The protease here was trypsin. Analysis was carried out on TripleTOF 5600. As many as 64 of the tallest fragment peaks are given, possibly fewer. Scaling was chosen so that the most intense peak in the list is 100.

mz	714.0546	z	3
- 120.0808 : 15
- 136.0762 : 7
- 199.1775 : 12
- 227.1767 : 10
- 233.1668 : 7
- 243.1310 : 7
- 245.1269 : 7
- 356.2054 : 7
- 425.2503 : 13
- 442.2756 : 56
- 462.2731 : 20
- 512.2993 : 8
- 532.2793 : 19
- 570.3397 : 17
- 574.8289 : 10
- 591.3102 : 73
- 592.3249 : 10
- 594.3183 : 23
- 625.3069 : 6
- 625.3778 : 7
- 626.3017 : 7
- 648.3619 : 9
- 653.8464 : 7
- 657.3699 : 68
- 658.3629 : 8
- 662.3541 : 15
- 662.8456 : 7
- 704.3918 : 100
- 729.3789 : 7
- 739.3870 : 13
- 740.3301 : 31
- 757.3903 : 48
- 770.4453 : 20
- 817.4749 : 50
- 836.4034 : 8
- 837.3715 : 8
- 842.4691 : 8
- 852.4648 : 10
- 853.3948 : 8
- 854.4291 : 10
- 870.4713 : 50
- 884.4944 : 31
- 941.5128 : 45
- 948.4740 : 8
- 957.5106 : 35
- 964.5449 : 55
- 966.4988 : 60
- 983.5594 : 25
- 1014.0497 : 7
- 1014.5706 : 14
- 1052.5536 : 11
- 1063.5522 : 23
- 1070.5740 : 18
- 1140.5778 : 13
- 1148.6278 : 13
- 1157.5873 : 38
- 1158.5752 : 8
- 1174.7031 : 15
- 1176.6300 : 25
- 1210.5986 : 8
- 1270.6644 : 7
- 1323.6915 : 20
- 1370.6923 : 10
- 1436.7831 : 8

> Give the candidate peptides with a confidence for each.
HTLLEYLLSEGNLSQPAVR, probability 0.99

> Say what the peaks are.
136.0762  Y immonium
227.1767  int(LL)
243.1310  int(LE)
425.2503  y(4)-NH3
442.2756  y(4)
570.3397  y(5)
591.3102  b(10)-H2O++
594.3183  b(5)
657.3699  y(6)
739.3870  b(6)-H2O
757.3903  b(6)
770.4453  y(7)
842.4691  a(7)
852.4648  b(7)-H2O
870.4713  b(7)
884.4944  y(8)
941.5128  y(9)
983.5594  b(8)
1052.5536  y(10)-H2O
1070.5740  b(9)
1140.5778  y(11)-NH3
1157.5873  y(11)
1270.6644  y(12)
1370.6923  b(12)

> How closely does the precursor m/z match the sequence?
Since the calculated m/z is 714.0514, the error works out to +4.5 ppm.

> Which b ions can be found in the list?
b5, b6, b7, b8, b9 and b12.

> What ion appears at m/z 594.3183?
It is b(5) at m/z 594.3183: the first 5 residues (HTLLE), charge 1+.

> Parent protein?
Amine oxidase (IL4I1, A0A8D0TQD1), residues 218 to 236.